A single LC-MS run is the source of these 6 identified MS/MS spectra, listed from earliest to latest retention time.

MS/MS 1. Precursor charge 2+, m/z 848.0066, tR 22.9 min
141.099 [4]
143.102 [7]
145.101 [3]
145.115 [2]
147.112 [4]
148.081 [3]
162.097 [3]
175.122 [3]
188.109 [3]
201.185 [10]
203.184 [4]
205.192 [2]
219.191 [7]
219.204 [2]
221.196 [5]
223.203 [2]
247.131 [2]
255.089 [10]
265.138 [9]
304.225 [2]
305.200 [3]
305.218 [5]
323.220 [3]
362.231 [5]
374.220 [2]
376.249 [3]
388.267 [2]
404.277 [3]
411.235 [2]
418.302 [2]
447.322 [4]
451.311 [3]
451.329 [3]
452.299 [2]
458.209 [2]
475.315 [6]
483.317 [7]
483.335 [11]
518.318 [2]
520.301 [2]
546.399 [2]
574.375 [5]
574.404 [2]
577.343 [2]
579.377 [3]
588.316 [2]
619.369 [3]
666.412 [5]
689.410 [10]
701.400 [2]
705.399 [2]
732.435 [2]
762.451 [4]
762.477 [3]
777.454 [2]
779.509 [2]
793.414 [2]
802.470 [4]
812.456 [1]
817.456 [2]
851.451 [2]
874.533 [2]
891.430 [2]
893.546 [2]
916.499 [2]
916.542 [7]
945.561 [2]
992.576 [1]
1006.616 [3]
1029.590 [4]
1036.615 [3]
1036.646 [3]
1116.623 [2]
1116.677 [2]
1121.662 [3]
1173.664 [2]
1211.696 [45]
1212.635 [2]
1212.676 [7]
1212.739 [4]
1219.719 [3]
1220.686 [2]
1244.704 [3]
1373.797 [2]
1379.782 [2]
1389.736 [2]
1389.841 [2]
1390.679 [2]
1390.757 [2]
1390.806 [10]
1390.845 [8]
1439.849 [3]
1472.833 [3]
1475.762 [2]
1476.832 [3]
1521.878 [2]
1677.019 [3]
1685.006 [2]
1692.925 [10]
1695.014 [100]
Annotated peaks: 451.311 -> y1 +K[iTRAQ8plex] | 579.377 -> y3 +GA | 666.412 -> y4 +S | 893.546 -> y6 +NI | 1006.616 -> y7 +L | 1121.662 -> y8 +D | 362.231 -> b1 +[iTRAQ8plex]-G | 475.315 -> b2 +L | 689.410 -> b4 +VD | 916.542 -> b6 +LN | 1116.677 -> b8 +IS | 1173.664 -> b9 +G | 1244.704 -> b10 +A | 762.477 -> y5-NH3 | 447.322 -> a2 | 546.399 -> a3 | 1695.014 -> precursor
Top hit: [iTRAQ8plex]-GLVDLNISGAK[iTRAQ8plex] (confidence 90%)
Calculated mass: 1694.0188 Da
Intensity explained: 34%
Neutral mass: 1693.999 Da

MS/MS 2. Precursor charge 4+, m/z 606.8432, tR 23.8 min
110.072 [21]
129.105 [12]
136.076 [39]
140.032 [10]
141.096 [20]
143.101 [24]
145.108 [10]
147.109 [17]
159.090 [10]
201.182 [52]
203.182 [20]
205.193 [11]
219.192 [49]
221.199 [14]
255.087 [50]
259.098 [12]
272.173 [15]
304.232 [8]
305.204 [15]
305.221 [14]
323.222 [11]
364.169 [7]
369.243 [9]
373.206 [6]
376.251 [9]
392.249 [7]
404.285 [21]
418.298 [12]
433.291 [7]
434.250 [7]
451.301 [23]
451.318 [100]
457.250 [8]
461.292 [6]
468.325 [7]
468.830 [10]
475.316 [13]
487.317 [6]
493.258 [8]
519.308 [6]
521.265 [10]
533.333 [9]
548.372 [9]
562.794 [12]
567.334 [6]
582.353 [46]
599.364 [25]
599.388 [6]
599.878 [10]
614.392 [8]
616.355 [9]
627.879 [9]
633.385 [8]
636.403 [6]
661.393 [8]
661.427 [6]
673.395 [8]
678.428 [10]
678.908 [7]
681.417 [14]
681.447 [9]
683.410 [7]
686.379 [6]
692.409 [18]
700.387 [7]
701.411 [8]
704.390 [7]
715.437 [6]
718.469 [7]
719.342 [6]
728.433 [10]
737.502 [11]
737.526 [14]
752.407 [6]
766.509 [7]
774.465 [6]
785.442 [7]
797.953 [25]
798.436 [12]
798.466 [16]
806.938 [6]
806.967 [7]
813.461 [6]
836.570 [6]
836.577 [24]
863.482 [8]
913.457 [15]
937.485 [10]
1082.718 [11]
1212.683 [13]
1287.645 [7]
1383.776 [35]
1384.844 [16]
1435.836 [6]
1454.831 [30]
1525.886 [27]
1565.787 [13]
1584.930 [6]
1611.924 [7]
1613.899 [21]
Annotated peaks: 451.318 -> y1 +K[iTRAQ8plex] | 582.353 -> y2 +M | 681.417 -> y3 +V | 737.502 -> b1 +[iTRAQ8plex]-K[iTRAQ8plex] | 836.577 -> b2 +V | 468.325 -> b3++ +V | 1082.718 -> b4 +F | 599.364 -> b5++ +D | 627.879 -> b6++ +G | 1383.776 -> b7 +E | 692.409 -> b7++ | 1454.831 -> b8 +A | 1525.886 -> b9 +A | 806.967 -> b10++ +S | 683.410 -> b7-H2O++ | 797.953 -> b10-H2O++ | 798.436 -> b10-NH3++ | 863.482 -> b11-H2O++ | 1212.683 -> precursor++
Top hit: [iTRAQ8plex]-K[iTRAQ8plex]VVFDGEAASMVMK[iTRAQ8plex] (confidence 99%)
Calculated mass: 2423.3685 Da
Intensity explained: 31%
Protein match: Aldehyde dehydrogenase domain-containing protein (Ahy_Scaffold5g107800, A0A444WQ74)
Neutral mass: 2423.344 Da

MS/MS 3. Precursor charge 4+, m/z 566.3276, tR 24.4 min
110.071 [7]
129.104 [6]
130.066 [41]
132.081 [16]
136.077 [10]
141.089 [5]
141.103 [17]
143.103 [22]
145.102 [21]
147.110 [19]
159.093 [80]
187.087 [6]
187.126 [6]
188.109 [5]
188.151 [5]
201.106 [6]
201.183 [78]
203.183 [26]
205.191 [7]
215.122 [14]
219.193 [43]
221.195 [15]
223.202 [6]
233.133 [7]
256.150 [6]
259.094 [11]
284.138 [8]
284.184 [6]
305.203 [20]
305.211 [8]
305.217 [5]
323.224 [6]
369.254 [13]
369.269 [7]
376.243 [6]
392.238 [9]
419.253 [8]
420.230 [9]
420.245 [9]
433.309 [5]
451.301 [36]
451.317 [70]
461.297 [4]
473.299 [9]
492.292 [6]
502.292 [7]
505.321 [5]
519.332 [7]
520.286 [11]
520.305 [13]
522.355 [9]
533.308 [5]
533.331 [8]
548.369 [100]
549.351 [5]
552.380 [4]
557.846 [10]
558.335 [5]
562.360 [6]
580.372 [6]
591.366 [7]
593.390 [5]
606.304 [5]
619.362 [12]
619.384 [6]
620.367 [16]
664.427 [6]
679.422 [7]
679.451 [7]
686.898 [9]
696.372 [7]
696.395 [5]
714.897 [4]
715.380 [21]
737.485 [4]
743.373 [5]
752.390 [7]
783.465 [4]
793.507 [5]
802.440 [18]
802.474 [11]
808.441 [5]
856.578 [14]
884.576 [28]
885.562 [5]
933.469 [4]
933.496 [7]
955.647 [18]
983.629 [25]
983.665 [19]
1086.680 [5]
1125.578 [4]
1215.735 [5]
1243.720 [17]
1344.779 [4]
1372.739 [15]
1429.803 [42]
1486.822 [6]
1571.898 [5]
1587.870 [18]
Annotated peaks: 451.317 -> y1 +K[iTRAQ8plex] | 548.369 -> y2 +P | 369.254 -> b1++ +[iTRAQ8plex]-K[iTRAQ8plex] | 884.576 -> b2 +F | 983.665 -> b3 +V | 557.846 -> b4++ +M | 1243.720 -> b5 +E | 686.898 -> b6++ +E | 1429.803 -> b7 +G | 808.441 -> b8++ +W | 433.309 -> y1-H2O | 856.578 -> a2 | 955.647 -> a3 | 1215.735 -> a5 | 159.093 -> imm W | 305.211 -> whole tag
Top hit: [iTRAQ8plex]-K[iTRAQ8plex]FVMEEGWVPK[iTRAQ8plex] (confidence 99%)
Calculated mass: 2261.3010 Da
Intensity explained: 33%
Neutral mass: 2261.281 Da

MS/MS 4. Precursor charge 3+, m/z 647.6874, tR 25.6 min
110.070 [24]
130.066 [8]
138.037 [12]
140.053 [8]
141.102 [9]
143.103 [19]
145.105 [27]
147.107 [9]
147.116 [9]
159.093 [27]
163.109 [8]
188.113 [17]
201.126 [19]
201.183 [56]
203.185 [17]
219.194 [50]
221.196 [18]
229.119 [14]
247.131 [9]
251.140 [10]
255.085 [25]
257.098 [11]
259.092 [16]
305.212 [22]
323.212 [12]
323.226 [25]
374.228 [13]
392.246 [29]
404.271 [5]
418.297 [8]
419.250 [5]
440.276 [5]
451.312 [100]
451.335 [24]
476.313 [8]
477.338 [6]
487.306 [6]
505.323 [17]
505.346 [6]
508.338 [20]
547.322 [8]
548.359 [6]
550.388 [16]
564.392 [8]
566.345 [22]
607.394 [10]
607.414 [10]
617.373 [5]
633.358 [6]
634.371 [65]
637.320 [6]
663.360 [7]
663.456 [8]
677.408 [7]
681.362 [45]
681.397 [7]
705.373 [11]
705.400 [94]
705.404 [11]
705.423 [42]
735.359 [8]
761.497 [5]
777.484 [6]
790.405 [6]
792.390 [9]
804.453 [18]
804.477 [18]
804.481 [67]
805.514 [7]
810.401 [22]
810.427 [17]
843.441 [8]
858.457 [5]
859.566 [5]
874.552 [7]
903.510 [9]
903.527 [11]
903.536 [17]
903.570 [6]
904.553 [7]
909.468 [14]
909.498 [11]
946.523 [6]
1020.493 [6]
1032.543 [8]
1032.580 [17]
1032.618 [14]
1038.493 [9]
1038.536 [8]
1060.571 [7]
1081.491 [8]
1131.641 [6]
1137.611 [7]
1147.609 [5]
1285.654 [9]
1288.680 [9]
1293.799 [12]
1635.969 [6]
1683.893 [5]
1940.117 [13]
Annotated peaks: 451.312 -> y1 +K[iTRAQ8plex] | 566.345 -> y2 +D | 681.362 -> y3 +D | 810.427 -> y4 +E | 909.498 -> y5 +V | 1038.536 -> y6 +E | 1137.611 -> y7 +V | 392.246 -> b1 +[iTRAQ8plex]-S | 505.323 -> b2 +I | 634.371 -> b3 +E | 705.404 -> b4 +A | 804.477 -> b5 +V | 903.536 -> b6 +V | 1032.580 -> b7 +E | 1131.641 -> b8 +V | 663.360 -> y3-H2O | 792.390 -> y4-H2O | 477.338 -> a2 | 677.408 -> a4 | 305.212 -> whole tag
Top hit: [iTRAQ8plex]-SIEAVVEVEDDK[iTRAQ8plex] (confidence 99%)
Calculated mass: 1940.0564 Da
Intensity explained: 28%
Protein match: Mce/MlaD domain-containing protein (Ahy_A07g031539, A0A445C4C4)
Neutral mass: 1940.040 Da

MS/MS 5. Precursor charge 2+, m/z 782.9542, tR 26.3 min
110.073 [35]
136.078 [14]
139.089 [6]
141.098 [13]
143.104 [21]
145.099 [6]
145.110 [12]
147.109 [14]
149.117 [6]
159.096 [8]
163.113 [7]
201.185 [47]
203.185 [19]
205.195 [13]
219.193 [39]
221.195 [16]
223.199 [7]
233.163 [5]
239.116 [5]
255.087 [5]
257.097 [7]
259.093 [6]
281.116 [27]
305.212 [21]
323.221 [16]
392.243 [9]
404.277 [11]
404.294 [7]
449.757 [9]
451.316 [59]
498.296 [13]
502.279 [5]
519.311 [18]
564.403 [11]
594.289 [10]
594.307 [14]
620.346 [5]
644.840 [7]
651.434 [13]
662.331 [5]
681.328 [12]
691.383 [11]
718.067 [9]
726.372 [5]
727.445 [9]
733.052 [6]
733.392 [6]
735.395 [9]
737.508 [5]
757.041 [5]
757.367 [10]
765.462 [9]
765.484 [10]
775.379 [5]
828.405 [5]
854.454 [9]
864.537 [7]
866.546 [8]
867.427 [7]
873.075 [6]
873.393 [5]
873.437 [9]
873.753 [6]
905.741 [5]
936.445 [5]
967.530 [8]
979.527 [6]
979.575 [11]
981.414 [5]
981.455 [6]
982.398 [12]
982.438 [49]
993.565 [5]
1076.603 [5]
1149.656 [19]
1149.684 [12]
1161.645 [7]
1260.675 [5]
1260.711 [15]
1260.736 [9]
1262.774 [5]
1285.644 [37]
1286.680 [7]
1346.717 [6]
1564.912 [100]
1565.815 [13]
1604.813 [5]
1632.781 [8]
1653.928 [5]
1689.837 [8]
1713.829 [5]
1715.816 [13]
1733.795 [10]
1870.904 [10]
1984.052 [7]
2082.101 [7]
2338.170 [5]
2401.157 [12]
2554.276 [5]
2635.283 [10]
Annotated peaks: 451.316 -> y1 +K[iTRAQ8plex] | 1161.645 -> y7 | 404.277 -> b1 +[iTRAQ8plex]-V | 519.311 -> b2 +D | 620.346 -> b3 +T | 691.383 -> b4 +A | 854.454 -> b5 +Y | 967.530 -> b6 +L | 1564.912 -> precursor | 136.078 -> imm Y | 305.212 -> whole tag
Top hit: [iTRAQ8plex]-VDTAYLFK[iTRAQ8plex] (confidence 90%)
Calculated mass: 1563.9122 Da
Intensity explained: 22%
Neutral mass: 1563.894 Da

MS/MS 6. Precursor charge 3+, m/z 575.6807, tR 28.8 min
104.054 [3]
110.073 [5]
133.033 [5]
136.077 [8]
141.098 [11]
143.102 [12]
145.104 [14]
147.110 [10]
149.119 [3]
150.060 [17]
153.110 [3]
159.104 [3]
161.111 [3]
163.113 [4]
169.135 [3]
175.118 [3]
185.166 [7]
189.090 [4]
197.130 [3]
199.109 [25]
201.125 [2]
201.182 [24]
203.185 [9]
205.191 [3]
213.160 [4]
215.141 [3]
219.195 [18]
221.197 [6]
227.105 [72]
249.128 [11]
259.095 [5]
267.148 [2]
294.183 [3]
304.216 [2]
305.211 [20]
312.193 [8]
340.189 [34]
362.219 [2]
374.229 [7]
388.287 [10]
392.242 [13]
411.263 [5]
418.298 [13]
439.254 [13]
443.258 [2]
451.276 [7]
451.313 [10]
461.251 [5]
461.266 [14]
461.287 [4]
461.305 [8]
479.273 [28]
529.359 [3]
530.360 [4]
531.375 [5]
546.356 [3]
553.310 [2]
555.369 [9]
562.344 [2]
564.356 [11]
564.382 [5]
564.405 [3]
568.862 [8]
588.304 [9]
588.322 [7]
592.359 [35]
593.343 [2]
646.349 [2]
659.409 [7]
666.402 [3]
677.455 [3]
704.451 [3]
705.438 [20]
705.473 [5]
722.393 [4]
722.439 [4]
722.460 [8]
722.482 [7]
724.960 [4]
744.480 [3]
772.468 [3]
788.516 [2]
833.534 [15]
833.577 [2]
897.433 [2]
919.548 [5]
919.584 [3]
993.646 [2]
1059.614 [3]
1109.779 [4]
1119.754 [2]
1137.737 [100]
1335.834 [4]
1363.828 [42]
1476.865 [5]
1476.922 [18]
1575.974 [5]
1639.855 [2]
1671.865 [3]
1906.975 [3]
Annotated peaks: 150.060 -> y1 +M | 249.128 -> y2 +V | 588.304 -> y5 +PEI | 392.242 -> b1 +[iTRAQ8plex]-S | 479.273 -> b2 +S | 592.359 -> b3 +I | 705.438 -> b4 +L | 1137.737 -> b5 +K[iTRAQ8plex] | 1363.828 -> b7 +PE | 1476.922 -> b8 +I | 1575.974 -> b9 +V | 461.266 -> b2-H2O | 451.276 -> a2 | 564.356 -> a3 | 1335.834 -> a7 | 439.254 -> internal PEIV | 104.054 -> imm M | 305.211 -> whole tag
Top hit: [iTRAQ8plex]-SSILK[iTRAQ8plex]PEIVM (confidence 99%)
Calculated mass: 1724.0368 Da
Intensity explained: 40%
Protein match: mannose-1-phosphate guanylyltransferase (Ahy_A07g032032, A0A444YCY5)
Neutral mass: 1724.020 Da

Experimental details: Organism(s): Arachis hypogaea. Conditions of this sample: run type: fraction series; material: shell; extract: high-pH reversed-phase peptide fraction; itraq channels: mixed treatment conditions. The digestion used trypsin. MS instrument: TripleTOF 5600.